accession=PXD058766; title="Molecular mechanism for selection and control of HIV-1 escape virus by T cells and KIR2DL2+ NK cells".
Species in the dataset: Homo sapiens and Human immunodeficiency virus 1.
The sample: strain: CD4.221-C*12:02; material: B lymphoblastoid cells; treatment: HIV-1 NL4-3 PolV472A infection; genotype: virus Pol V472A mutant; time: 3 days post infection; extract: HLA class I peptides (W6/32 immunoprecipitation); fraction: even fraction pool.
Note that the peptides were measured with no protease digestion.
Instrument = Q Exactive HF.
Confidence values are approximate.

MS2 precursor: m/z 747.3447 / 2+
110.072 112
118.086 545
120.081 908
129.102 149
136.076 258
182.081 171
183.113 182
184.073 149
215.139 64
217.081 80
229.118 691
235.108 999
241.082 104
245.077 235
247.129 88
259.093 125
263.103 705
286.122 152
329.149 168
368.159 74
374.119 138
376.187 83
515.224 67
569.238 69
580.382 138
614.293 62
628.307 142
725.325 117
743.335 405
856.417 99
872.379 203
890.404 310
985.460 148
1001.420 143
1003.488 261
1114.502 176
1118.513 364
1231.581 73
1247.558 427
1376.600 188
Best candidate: DFLETHFLDEEV
Certainty: 0.99
Mods: none
Formula: C68H96N14O24
Calculated monoisotopic mass: 1492.6722 Da
Share of listed intensity explained: 74%
Cleavages seen: 8 of 11
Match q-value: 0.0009
Precursor neutral mass: 1492.675 Da
Ions assigned: a2 (235.108); imm. F (120.081); b2 (263.103); y2-H2O (229.118); y1 (118.086); b10 (1247.558); b6 (743.335); b9 (1118.513); b7 (890.404); b8 (1003.488); internal DE (245.077); b11 (1376.600); internal DEE (374.119); internal EE (259.093); b6-H2O (725.325); imm. H (110.072); internal EE-H2O (241.082); y2 (247.129); b3 (376.187); internal DE-CO (217.081); internal ETH (368.159); y10 (1231.581); internal ETHF (515.224)